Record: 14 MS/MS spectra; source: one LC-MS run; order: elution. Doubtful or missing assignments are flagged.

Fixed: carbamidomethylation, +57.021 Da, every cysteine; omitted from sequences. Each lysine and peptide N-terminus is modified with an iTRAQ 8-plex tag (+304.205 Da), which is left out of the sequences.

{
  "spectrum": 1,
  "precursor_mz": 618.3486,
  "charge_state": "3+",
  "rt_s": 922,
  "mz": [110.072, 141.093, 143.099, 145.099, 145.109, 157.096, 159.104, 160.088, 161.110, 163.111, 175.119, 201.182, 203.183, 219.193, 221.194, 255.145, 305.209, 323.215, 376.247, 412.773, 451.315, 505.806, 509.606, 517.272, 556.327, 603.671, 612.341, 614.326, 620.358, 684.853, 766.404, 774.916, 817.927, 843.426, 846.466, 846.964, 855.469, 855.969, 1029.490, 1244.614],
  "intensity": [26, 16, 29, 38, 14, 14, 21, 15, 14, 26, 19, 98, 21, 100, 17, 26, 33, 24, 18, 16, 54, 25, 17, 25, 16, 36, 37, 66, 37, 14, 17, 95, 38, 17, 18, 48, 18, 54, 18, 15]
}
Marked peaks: 614.326 -> y6; 612.341 -> parent-H2O+++; 620.358 -> b6++; 305.209 -> cleaved tag; 255.145 -> y2-NH3; 505.806 -> b4++; 517.272 -> y5; 175.119 -> y1; 1029.490 -> y10; 843.426 -> y8; 412.773 -> b2++; 556.327 -> b5++
Candidates:
#1 SKGETQPSGTPR (prob. 99%)
Mass error: -1.3 ppm | Explained intensity: 27% | Taxon: Penaeus vannamei | Residues the ladder does not order: S1-K2, G3-E4, S8-P11

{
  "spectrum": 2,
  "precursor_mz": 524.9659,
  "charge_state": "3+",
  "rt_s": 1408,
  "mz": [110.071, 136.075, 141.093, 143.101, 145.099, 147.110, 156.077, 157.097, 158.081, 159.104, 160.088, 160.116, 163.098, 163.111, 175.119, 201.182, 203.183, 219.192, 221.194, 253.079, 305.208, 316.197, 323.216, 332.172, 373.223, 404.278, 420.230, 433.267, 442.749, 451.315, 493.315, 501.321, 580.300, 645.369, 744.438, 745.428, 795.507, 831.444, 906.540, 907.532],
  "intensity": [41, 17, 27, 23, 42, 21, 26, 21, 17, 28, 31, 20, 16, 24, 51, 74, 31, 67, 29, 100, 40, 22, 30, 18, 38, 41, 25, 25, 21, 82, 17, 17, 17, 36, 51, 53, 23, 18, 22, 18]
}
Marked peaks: 451.315 -> y1; 433.267 -> b2; 580.300 -> b3
Candidates:
#1 GAM[+15.9949]TVDQVK (prob. 90%)
Mass error: -2.8 ppm | Explained intensity: 9% | Taxon: Penaeus vannamei | Residues the ladder does not order: G1-A2, T4-V8

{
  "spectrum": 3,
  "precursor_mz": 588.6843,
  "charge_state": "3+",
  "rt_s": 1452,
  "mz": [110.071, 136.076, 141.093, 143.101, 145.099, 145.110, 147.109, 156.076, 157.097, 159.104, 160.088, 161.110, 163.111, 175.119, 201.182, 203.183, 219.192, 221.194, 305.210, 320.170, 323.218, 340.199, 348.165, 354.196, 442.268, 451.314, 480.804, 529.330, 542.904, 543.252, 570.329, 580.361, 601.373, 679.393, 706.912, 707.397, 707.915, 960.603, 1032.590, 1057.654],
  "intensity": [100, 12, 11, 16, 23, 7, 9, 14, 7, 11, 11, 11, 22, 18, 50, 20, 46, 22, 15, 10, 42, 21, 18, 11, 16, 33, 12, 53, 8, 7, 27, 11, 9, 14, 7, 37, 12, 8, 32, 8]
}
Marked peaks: 110.071 -> immonium H; 529.330 -> y7++; 707.397 -> b3; 451.314 -> y1; 570.329 -> b2; 442.268 -> b1; 305.210 -> cleaved tag; 679.393 -> a3; 480.804 -> y6++; 580.361 -> y2; 354.196 -> b3++; 960.603 -> y6; 1057.654 -> y7
Candidates:
#1 HQHPPGLLEK (prob. 99%)
Mass error: +0.4 ppm | Explained intensity: 42% | Residues the ladder does not order: P5-L8

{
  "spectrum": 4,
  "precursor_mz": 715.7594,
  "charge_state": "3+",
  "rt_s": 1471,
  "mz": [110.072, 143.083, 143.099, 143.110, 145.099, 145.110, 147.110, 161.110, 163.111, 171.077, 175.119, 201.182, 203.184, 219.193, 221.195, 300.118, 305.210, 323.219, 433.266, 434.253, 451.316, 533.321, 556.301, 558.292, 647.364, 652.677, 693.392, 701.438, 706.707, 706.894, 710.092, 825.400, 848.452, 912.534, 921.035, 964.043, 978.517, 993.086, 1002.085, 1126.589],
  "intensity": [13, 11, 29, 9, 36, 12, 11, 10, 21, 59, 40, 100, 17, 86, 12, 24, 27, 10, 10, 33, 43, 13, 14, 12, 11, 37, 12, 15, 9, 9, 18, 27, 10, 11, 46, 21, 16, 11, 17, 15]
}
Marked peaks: 451.316 -> y1; 434.253 -> b1; 305.210 -> cleaved tag; 533.321 -> b2; 647.364 -> b3
Candidates:
#1 EVNSNAETLKK (prob. 90%)
Mass error: -0.3 ppm | Explained intensity: 13% | Residues the ladder does not order: S4-K10

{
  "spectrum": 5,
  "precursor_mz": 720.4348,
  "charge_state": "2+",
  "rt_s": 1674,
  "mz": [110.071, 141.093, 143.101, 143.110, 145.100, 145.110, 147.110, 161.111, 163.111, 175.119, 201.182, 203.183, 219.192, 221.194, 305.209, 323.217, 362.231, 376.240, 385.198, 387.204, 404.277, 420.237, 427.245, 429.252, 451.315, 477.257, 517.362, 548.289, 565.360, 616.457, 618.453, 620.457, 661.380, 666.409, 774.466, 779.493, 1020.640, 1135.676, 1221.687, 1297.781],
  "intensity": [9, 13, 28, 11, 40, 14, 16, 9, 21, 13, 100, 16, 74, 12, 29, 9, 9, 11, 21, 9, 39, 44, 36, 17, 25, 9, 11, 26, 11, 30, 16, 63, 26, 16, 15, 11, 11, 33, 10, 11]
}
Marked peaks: 420.237 -> b1; 548.289 -> b3; 661.380 -> b4; 451.315 -> y1; 666.409 -> y4; 774.466 -> b5; 565.360 -> y3; 1020.640 -> y8; 779.493 -> y5; 477.257 -> b2
Candidates:
#1 DGAIITGGK (prob. 99%)
Mass error: -3.8 ppm | Explained intensity: 21% | Taxon: Penaeus vannamei | Residues the ladder does not order: none

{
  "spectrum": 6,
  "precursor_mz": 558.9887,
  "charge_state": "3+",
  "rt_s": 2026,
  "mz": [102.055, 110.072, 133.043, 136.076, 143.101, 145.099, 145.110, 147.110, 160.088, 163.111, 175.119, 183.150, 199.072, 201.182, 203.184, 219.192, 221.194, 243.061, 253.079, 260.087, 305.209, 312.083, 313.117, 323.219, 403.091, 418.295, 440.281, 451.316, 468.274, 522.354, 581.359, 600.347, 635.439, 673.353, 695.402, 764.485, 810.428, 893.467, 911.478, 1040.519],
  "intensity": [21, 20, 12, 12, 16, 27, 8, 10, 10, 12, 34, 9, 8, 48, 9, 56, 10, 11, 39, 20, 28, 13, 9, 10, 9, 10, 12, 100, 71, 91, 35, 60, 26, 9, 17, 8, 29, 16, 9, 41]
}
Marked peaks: 451.316 -> y1; 522.354 -> y2; 468.274 -> b1; 1040.519 -> b6; 581.359 -> b2; 810.428 -> b4; 635.439 -> y3; 102.055 -> immonium E; 695.402 -> b3; 893.467 -> b5-H2O; 136.076 -> immonium Y; 440.281 -> a1; 911.478 -> b5; 764.485 -> y4
Candidates:
#1 YINDTEIAK (prob. 99%)
Mass error: -0.4 ppm | Explained intensity: 49% | Taxon: Penaeus vannamei | Residues the ladder does not order: none

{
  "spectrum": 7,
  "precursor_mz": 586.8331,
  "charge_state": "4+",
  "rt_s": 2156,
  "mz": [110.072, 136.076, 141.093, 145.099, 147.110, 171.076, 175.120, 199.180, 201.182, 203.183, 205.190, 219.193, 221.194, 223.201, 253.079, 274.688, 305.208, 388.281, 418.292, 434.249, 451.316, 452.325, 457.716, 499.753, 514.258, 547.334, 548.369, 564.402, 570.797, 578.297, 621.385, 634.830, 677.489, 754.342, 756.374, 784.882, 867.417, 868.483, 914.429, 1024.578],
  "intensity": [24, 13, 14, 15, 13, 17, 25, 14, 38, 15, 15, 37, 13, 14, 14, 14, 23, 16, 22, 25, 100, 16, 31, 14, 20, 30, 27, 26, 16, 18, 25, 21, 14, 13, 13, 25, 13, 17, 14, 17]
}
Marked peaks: 451.316 -> y1; 457.716 -> b5++; 564.402 -> y2; 784.882 -> b11++; 110.072 -> immonium H; 634.830 -> b8++; 514.258 -> b6++; 570.797 -> b7++; 677.489 -> y3; 914.429 -> b5; 756.374 -> b10++
Candidates:
#1 NDENHIIQQDGVLIK (prob. 99%)
Mass error: +1.1 ppm | Explained intensity: 36% | Taxon: Penaeus vannamei | Residues the ladder does not order: N1-H5, Q9-D10

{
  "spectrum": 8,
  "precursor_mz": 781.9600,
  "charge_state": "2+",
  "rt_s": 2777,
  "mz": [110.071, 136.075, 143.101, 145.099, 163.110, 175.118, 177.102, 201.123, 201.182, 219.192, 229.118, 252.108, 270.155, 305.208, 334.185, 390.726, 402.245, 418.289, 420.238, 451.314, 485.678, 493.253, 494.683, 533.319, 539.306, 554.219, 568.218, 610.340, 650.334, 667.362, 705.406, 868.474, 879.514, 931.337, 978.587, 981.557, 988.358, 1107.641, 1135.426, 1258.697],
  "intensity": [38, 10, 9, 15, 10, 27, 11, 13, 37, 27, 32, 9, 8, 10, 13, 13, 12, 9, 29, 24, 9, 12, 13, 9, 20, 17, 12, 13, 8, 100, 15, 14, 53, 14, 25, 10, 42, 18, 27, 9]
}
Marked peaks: 420.238 -> b1; 451.314 -> y1; 705.406 -> b4; 868.474 -> b5; 136.075 -> immonium Y; 981.557 -> b6; 533.319 -> b2
Candidates:
#1 DLTAYLMK (prob. 90%)
Mass error: +3.5 ppm | Explained intensity: 14% | Residues the ladder does not order: T3-A4

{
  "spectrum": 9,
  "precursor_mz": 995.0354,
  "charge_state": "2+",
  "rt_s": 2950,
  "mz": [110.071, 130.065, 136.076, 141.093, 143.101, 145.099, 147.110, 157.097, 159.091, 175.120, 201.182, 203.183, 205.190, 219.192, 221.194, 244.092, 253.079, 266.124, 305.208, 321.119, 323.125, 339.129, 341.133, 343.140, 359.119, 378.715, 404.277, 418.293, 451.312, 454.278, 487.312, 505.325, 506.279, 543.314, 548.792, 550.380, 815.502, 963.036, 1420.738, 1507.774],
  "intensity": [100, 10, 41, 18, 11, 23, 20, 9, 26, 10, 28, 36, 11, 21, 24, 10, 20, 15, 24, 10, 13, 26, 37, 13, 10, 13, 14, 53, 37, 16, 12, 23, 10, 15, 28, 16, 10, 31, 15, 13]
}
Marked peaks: 418.293 -> b1; 963.036 -> parent-CH4SO++; 505.325 -> b2; 454.278 -> y4-CH4SO; 1420.738 -> y14-CH4SO; 1507.774 -> y15-CH4SO; 487.312 -> b2-H2O; 175.120 -> y1
Candidates:
#1 LSPELADVVGADVM[+15.9949]PR (prob. 60%)
#2 HTRDTSTNTSRRPR (prob. 15%)
#3 other (prob. 25%)

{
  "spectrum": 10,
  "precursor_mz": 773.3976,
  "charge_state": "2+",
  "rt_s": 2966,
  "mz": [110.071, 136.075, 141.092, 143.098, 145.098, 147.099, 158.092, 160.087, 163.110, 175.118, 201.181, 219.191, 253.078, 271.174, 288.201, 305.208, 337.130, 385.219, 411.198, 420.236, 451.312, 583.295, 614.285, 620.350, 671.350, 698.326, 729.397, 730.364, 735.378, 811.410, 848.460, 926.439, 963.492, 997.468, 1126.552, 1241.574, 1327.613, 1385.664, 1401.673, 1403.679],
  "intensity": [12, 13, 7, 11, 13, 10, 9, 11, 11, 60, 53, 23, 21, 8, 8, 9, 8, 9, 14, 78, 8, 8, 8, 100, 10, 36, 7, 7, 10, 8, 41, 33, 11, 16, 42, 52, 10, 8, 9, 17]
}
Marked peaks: 620.350 -> y5; 420.236 -> b1; 175.118 -> y1; 1241.574 -> b8-NH3; 1126.552 -> y9; 848.460 -> y7; 698.326 -> b3; 926.439 -> b5; 997.468 -> b6; 136.075 -> immonium Y; 963.492 -> y8; 735.378 -> y6; 158.092 -> y1-NH3; 385.219 -> y3-NH3; 811.410 -> b4; 271.174 -> y2-NH3; 583.295 -> b2; 288.201 -> y2
Candidates:
#1 DYDLDAFNLR (prob. 99%)
Mass error: +1.9 ppm | Explained intensity: 65% | Taxon: Penaeus vannamei | Residues the ladder does not order: F7-N8

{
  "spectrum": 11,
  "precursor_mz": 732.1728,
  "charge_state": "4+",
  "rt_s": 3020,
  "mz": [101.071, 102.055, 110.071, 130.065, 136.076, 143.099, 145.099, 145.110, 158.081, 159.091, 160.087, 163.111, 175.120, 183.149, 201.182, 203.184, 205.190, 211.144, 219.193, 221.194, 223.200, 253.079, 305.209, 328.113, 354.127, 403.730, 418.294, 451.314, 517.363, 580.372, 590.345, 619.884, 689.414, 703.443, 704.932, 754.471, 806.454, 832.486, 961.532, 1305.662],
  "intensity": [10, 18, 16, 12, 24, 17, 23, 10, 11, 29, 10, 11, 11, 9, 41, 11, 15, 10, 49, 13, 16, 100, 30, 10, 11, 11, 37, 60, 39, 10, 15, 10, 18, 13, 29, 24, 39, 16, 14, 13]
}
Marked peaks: 451.314 -> y1; 517.363 -> b2; 806.454 -> y4; 418.294 -> b1; 159.091 -> immonium W; 704.932 -> y7++; 754.471 -> y8++; 102.055 -> immonium E; 832.486 -> b4; 961.532 -> b5; 1305.662 -> b8; 703.443 -> b3; 403.730 -> y4++; 101.071 -> immonium Q; 619.884 -> y5++
Candidates:
#1 IVWEESEQIVGLKPEEK (prob. 99%)
Mass error: -0.2 ppm | Explained intensity: 42% | Taxon: Penaeus vannamei | Residues the ladder does not order: S6-Q8, G11-L12, P14-E16

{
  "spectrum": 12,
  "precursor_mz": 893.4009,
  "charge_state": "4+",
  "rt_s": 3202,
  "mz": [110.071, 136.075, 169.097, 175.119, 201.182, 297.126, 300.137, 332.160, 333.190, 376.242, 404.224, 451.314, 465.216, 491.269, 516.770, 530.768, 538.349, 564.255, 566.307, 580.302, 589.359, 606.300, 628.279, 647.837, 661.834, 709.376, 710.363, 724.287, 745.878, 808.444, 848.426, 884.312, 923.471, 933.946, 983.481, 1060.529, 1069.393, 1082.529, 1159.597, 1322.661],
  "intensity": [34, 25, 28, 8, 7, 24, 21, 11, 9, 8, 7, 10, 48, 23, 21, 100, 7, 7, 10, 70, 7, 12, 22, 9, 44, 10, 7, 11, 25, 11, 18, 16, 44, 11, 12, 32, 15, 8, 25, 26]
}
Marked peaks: 110.071 -> immonium H; 136.075 -> immonium Y; 491.269 -> b2; 848.426 -> b5; 884.312 -> y7; 1069.393 -> y9; 606.300 -> b3; 983.481 -> b15++; 933.946 -> b14++; 724.287 -> y6; 333.190 -> y3; 175.119 -> y1; 1082.529 -> b7; 564.255 -> y5; 404.224 -> y4
Candidates:
#1 DADLEYAVEQSHFGVFFNQGQCCCAGTR (prob. 90%)
Mass error: +1.1 ppm | Explained intensity: 26% | Taxon: Penaeus vannamei | Residues the ladder does not order: D1-A2, L4-E5, Y6-A7, V8-G14, F16-Q19, G20-Q21, G26-T27

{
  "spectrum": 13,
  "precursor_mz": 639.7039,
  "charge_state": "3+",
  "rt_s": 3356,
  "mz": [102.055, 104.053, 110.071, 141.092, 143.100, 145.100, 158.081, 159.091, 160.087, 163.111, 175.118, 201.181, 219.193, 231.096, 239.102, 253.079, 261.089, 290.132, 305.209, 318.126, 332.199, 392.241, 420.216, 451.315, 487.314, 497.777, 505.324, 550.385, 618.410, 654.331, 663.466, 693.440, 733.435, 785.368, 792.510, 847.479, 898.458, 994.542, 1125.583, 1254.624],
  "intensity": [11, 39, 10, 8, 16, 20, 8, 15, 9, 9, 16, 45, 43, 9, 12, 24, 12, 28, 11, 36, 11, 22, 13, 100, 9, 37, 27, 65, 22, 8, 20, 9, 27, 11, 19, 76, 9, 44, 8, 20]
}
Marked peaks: 451.315 -> y1; 847.479 -> b5; 550.385 -> y2; 994.542 -> b6; 104.053 -> immonium M; 505.324 -> b2; 733.435 -> b4; 618.410 -> b3; 392.241 -> b1; 1254.624 -> b8; 663.466 -> y3; 792.510 -> y4; 261.089 -> internal-ME; 102.055 -> immonium E; 305.209 -> cleaved tag; 487.314 -> b2-H2O; 1125.583 -> b7
Candidates:
#1 SILDNFMEIVK (prob. 99%)
Mass error: -0.2 ppm | Explained intensity: 57% | Taxon: Penaeus vannamei | Residues the ladder does not order: none

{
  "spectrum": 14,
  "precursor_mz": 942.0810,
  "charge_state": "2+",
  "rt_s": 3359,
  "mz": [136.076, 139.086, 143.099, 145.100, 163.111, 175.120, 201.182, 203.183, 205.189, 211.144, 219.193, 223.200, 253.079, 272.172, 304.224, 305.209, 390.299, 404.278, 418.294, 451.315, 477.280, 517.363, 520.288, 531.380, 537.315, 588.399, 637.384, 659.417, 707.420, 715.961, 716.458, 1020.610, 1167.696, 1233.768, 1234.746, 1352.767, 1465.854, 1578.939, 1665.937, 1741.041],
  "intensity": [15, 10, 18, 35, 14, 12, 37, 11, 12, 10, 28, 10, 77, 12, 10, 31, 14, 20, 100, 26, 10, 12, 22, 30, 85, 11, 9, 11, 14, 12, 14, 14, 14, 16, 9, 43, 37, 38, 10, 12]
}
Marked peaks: 418.294 -> b1; 537.315 -> y5; 1352.767 -> y13; 1465.854 -> y14; 531.380 -> b2; 520.288 -> y5-NH3; 1233.768 -> b9; 1020.610 -> y10; 716.458 -> b4; 1167.696 -> y11; 390.299 -> a1; 707.420 -> y7; 175.120 -> y1; 272.172 -> y2; 588.399 -> b3; 211.144 -> internal-IP
Candidates:
#1 LLGQFSLIGIPPAPR (prob. 90%)
Mass error: +6.8 ppm | Explained intensity: 49% | Residues the ladder does not order: S6-I8, P11-A13

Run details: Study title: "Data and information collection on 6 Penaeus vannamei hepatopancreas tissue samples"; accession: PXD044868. The sample is from Penaeus vannamei. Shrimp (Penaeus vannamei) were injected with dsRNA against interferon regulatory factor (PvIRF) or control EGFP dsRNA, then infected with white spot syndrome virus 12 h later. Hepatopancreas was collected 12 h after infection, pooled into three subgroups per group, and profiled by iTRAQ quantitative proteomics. Experimental condition: material: hepatopancreas; treatment: white spot syndrome virus infection; time: 12 h post infection. Proteins were proteolysed with trypsin. Recorded on Q Exactive HF.